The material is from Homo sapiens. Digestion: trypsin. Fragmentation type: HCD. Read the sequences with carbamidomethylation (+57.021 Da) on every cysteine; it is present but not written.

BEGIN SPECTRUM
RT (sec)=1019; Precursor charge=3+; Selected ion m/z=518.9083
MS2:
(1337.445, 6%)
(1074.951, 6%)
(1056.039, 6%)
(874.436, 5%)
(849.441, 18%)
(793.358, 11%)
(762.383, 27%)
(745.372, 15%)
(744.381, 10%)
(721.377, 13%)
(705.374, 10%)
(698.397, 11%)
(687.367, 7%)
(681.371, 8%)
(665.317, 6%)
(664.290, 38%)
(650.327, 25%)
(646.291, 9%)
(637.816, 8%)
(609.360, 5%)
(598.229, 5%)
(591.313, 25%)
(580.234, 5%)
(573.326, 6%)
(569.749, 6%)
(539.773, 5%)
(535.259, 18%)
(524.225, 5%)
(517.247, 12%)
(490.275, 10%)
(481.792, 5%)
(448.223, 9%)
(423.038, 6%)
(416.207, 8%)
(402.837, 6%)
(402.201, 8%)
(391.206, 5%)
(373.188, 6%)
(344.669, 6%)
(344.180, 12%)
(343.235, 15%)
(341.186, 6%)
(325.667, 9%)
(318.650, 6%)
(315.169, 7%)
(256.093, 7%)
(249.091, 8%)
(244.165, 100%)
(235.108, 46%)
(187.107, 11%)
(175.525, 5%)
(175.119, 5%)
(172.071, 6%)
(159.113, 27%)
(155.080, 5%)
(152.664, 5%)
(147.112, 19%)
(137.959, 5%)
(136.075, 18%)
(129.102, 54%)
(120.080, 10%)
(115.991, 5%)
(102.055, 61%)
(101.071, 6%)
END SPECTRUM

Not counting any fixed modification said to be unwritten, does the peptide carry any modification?
Yes - oxidation on M11.

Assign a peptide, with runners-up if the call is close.
DFKGSEEGNTM[+15.9949]VPK
Confidence in the match: high

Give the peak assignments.
y1 (147.112); y2 (244.165); y3 (343.235); y4 (490.275); y5 (591.313); y6 (705.374); y7 (762.383); b4 (448.223); b5 (535.259); b6 (664.290); y1-H2O (129.102); y6-H2O++ (344.180); y6-NH3++ (344.669); y7-H2O (744.381); y12-H2O++ (637.816); b3-H2O (373.188); b5-H2O (517.247); b6-H2O (646.291); b10-H2O++ (524.225); b11-NH3++ (598.229); a2 (235.108); GN internal (172.071); TM[+15.9949] internal (249.091); KGSE internal (402.201); immonium E (102.055); immonium F (120.080)

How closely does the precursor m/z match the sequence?
Calc. m/z 518.9083, error -0.1 ppm.

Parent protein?
Sphingomyelin phosphodiesterase 2 (SMPD2, O60906), residues 206 to 219.

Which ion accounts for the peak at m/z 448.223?
The annotation at m/z 448.223 is b4, which stands for the first 4 residues (DFKG), charge 1+.